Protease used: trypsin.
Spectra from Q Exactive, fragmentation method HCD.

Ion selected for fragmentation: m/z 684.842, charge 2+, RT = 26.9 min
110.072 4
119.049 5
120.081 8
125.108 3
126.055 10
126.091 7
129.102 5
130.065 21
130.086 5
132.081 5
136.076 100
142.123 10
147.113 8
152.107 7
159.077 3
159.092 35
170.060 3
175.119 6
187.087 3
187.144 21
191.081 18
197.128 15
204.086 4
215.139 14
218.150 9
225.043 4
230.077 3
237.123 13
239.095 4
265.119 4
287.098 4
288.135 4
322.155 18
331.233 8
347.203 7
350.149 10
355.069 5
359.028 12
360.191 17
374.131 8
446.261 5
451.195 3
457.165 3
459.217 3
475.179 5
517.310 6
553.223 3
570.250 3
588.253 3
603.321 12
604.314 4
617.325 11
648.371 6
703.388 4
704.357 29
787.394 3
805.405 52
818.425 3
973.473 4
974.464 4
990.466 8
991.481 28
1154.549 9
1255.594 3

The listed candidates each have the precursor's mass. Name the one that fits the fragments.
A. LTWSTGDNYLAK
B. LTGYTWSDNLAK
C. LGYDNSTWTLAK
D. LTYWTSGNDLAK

The answer is D, LTYWTSGNDLAK. Matched b and y ion counts: 6 for A, 6 for B, 4 for C and 11 for D.

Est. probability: 99%
Peaks accounted for: 147.113 [y1], 218.150 [y2], 331.233 [y3], 446.261 [y4], 617.325 [y6], 704.357 [y7], 805.405 [y8], 991.481 [y9], 1154.549 [y10], 1255.594 [y11], 215.139 [b2], 129.102 [y1-H2O], 130.086 [y1-NH3], 787.394 [y8-H2O], 973.473 [y9-H2O], 974.464 [y9-NH3], 197.128 [b2-H2O], 360.191 [b3-H2O], 187.144 [a2], 230.077 [int ND], 237.123 [int TY-CO], 265.119 [int TY], 287.098 [int GND], 288.135 [int WT], 322.155 [int YW-CO], 350.149 [int YW], 374.131 [int SGND], 451.195 [int TYW], 136.076 [imm(Y)], 159.092 [imm(W)]